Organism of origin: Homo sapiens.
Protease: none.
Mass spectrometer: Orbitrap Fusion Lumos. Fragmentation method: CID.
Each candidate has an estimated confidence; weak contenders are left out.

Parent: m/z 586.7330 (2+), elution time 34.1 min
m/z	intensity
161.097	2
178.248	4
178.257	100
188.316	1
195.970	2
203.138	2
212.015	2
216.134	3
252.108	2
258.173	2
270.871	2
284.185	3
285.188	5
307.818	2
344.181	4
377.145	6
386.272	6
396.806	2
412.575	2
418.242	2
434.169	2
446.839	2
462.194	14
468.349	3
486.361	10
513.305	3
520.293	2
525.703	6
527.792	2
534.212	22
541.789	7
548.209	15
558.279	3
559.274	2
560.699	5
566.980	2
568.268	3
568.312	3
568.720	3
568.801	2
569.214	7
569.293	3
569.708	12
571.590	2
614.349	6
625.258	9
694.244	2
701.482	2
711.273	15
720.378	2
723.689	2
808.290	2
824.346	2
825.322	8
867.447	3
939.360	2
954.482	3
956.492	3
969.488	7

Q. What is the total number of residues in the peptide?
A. Residue count: 10.

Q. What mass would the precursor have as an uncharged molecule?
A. By the relation M = (m/z − 1.00728) × 2, M is 1171.451 Da.

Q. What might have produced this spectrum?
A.
1) NDFGNYNNQS | 0.99

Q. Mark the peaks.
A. [(377.145, "b3"), (434.169, "b4"), (462.194, "y4"), (548.209, "b5"), (625.258, "y5"), (694.244, "b6-NH3"), (711.273, "b6"), (808.290, "b7-NH3"), (825.322, "b7"), (939.360, "b8")]

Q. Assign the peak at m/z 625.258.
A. The peak at m/z 625.258 is the ion y5, which here means the last 5 residues (YNNQS), charge 1+.